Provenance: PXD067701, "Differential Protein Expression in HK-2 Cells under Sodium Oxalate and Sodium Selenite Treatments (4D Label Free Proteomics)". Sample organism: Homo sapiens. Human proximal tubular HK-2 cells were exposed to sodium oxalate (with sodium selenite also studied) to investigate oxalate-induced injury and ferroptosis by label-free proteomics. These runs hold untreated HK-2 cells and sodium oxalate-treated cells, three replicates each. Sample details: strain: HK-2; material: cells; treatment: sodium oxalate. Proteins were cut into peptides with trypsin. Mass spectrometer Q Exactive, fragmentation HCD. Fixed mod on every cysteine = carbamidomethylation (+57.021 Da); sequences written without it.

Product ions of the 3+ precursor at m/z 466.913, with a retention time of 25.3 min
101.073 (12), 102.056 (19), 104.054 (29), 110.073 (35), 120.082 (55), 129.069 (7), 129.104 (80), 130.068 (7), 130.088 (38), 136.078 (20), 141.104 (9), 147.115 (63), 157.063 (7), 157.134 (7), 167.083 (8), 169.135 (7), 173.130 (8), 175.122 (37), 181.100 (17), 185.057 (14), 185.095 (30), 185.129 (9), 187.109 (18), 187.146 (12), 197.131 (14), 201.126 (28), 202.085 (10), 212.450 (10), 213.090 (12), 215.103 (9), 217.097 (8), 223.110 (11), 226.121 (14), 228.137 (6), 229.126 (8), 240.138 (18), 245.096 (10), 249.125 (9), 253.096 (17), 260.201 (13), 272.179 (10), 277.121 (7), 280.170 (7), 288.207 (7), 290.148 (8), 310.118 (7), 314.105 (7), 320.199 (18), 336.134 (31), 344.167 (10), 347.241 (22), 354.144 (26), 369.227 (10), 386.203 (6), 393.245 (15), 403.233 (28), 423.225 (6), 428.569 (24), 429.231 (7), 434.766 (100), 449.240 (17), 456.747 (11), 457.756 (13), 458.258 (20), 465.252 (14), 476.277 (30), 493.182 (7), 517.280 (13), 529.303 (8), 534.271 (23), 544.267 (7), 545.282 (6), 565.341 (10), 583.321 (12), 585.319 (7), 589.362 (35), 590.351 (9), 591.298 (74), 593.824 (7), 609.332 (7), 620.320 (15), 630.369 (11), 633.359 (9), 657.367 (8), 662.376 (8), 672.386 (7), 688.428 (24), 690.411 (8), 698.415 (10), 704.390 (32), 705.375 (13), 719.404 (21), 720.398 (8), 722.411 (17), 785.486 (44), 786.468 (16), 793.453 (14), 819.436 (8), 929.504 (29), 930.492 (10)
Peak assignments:
175.122: y1
290.148: y2
403.233: y3
534.271: y4
591.298: y5
704.390: y6
929.504: y8
465.252: y8++
529.303: y9++
593.824: y10++
428.569: y11+++
213.090: b2
386.203: y3-NH3
456.747: y8-NH3++
585.319: y10-NH3++
185.095: a2
101.073: immonium Q
102.056: immonium E
104.054: immonium M
Proposed sequence: DPEKPQLGMIDR (confidence 0.99)
Mods: none
Formula: C59H99N17O20S
Bond coverage: 10 of 11
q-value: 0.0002
From protein: Poly [ADP-ribose] polymerase 1 (PARP1, P09874)
Residues: 145-156
Species: Homo sapiens
Measured neutral mass: 1397.717 Da
Peptide ends: one end was not made by the enzyme
Stretches of unproven order: P5-Q6